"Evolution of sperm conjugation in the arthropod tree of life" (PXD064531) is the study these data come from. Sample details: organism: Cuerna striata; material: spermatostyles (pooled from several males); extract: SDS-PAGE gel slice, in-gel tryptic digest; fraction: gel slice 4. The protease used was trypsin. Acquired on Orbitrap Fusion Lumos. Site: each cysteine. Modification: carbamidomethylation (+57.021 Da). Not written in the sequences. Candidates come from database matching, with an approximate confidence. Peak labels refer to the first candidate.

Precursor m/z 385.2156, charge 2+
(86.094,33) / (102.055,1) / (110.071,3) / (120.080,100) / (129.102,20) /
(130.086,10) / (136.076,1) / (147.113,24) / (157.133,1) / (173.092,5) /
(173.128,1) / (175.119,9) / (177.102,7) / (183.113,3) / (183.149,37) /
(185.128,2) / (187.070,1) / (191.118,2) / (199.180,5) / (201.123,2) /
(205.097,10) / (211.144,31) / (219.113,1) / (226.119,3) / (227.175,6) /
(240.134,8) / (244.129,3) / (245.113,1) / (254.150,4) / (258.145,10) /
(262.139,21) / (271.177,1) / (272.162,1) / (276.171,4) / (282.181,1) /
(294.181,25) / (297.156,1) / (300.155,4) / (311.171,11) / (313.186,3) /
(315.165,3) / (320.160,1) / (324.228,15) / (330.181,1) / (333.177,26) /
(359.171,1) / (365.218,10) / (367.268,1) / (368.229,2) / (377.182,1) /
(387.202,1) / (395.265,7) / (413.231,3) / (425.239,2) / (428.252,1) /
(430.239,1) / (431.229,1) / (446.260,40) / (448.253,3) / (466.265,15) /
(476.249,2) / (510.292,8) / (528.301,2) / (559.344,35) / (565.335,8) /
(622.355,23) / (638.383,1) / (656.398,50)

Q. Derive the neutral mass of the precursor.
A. Take the m/z, subtract 1.00728, multiply what remains by 2, and you get 768.417 Da.

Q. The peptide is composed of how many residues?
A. 7 residues in total.

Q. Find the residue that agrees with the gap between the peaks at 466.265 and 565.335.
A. That is a gap of 99.070, so it matches valine (V) (residue mass 99.068).

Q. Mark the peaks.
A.
y1 +K: 147.113
y2 +F: 294.181
y3 +A: 365.218
y4 +T: 466.265
y5 +V: 565.335
y6 +G: 622.355
b2 +FG: 205.097
b5 +VTA: 476.249
y1-18: 129.102
y1-17: 130.086
y4-18: 448.253
b4-18: 387.202
a2: 177.102
a3: 276.171
int GVT-18: 240.134
int VTA-18: 254.150
int GVT: 258.145
int VTA: 272.162
int TAF: 320.160
F immonium: 120.080

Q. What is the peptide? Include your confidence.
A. FGVTAFK (0.99)